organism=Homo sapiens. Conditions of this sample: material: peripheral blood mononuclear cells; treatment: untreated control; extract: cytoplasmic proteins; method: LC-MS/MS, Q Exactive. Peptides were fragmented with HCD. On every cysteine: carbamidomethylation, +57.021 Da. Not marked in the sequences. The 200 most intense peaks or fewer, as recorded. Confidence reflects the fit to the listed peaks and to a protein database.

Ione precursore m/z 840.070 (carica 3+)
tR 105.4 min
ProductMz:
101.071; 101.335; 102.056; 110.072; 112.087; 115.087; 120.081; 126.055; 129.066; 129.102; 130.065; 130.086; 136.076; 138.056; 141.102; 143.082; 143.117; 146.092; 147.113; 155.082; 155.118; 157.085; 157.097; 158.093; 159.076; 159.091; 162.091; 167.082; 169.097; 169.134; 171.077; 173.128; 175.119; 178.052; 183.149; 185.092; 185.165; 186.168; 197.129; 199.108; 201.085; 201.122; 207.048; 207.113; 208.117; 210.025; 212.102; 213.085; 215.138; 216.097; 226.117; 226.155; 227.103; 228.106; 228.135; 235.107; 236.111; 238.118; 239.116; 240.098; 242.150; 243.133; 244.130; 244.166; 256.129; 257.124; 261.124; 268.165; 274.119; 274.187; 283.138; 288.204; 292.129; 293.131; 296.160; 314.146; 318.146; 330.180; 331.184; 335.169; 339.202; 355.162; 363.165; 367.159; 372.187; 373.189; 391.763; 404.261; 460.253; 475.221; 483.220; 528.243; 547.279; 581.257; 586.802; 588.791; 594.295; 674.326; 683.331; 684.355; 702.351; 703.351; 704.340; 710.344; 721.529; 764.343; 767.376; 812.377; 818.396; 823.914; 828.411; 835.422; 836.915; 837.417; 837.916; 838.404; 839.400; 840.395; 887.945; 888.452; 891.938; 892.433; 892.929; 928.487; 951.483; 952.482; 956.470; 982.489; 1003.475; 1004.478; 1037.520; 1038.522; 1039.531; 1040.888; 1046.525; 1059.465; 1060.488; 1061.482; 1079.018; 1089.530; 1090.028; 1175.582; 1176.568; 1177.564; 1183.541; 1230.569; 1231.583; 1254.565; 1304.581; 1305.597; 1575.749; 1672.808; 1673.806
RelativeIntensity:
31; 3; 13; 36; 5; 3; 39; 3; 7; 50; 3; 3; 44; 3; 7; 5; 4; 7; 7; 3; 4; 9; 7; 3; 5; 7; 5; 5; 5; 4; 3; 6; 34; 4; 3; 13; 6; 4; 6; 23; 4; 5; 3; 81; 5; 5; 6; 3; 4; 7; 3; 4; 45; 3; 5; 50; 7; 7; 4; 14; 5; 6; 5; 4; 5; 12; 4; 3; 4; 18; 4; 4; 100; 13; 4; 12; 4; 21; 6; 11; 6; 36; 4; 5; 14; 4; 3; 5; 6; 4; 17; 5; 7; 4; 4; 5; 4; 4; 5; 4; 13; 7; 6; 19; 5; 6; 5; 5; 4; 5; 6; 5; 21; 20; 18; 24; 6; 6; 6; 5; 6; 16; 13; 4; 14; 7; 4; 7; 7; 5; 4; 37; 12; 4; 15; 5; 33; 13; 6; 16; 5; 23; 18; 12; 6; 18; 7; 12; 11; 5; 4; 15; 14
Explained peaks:
101.071 immonium Q
102.056 immonium E
110.072 immonium H
112.087 immonium R-NH3
120.081 immonium F
129.066 internal GA
136.076 immonium Y
141.102 internal AP-CO
157.097 internal PS-CO
158.093 y1-NH3
159.076 internal SA
167.082 internal PS-H2O
169.097 internal AP
173.128 internal SI-CO
175.119 y1
185.092 internal PS
199.108 internal PE-CO
201.122 internal SI
207.113 a2
208.117 a2 isotope
215.138 internal LE-CO
226.117 internal QP
227.103 internal PE
228.106 internal PE isotope
235.107 b2
236.111 b2 isotope
238.118 internal PSA-H2O
242.150 internal IQ
243.133 internal LE
256.129 internal PSA
257.124 internal QQ
274.119 b3-H2O
274.187 y2
292.129 b3
293.131 b3 isotope
335.169 a4
355.162 internal PEQ
363.165 b4
373.189 internal FGAP
460.253 y4
483.220 internal PEQQ
547.279 y5
710.344 y6
828.411 y15-NH3++
836.915 y15++
837.417 y15++ isotope
837.916 y15++ 2nd isotope
838.404 y7
839.400 y7 isotope
891.938 y16-H2O++
892.433 y16-NH3++
892.929 y16-NH3++ isotope
951.483 y8
952.482 y8 isotope
956.470 y17-NH3++
1038.522 y9
1039.531 y9 isotope
1175.582 y10
1575.749 y14
1672.808 y15
1673.806 y15 isotope
Best hit: SFGAPEQQPSALEHSIQYSGEVR with an M+1 precursor
Confidence: 75%
Alternative assignments: SFGAPEQ[+0.9840]QPSALEHSIQYSGEVR - 10%; SFGAPEQQ[+0.9840]PSALEHSIQYSGEVR - 5%
Organism: Homo sapiens | Precursor neutral mass: 2517.188 Da (M+1 peak)